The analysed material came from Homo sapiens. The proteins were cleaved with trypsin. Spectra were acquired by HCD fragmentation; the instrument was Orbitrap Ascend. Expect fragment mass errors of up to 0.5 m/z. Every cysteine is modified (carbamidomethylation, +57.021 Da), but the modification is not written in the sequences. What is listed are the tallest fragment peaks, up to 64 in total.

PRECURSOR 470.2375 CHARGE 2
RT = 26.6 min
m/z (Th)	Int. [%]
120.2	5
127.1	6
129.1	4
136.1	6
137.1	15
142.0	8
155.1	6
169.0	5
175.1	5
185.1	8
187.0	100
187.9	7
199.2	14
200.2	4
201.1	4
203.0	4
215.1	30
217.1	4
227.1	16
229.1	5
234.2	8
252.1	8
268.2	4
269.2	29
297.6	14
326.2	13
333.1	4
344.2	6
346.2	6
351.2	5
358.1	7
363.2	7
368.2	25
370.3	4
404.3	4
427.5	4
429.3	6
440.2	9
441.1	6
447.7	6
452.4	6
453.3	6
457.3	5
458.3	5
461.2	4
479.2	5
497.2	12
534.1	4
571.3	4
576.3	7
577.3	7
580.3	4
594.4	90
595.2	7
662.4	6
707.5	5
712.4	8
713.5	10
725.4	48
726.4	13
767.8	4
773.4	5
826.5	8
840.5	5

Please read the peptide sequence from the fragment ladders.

Since the precursor at m/z 470.2375 has charge 2+, its neutral mass is 938.460 Da.

From a start of water plus a proton (19.018), the y ions read from the C-terminal end:
y? 155.1: +136.1 = a stretch of undetermined residues
y? 269.2: +114.1 = N
y? 368.2: +99.0 = V
y? 497.2: +129.0 = E
y? 594.4: +97.2 = P
y? 725.4: +131.0 = M
MH+ - last y ion: 214.1 = a gap that could be D + V, or L/I + T

b ions read from the N-terminal end; the starting point is a proton (1.007):
b2 215.1: +214.1 = a gap that could be D + V, or L/I + T
b3 346.2: +131.1 = M

So far the sequence reads [214.1]MPEVN[136.1], with masses in place of the unread parts.

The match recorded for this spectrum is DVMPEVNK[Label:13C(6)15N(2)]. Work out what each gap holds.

DV accounts for the 214.1 gap (calc. 214.095).
K[Label:13C(6)15N(2)] accounts for the 136.1 gap (calc. 136.109).
Its calculated mass is 938.462 Da, and the precursor gives 938.460.

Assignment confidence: 99%
Assigned peaks: 187.0 a2 | 594.4 y5 | 725.4 y6 | 215.1 b2 | 269.2 y2 | 368.2 y3 | 137.1 y1-H2O | 297.6 y5^2 | 726.4 y6 M+1 | 497.2 y4 | 252.1 y2-NH3 | 577.3 y5-NH3 | 595.2 y5 M+1 | 576.3 y5-H2O | 155.1 y1 | 346.2 b3 | 479.2 y4-H2O | 351.2 y3-NH3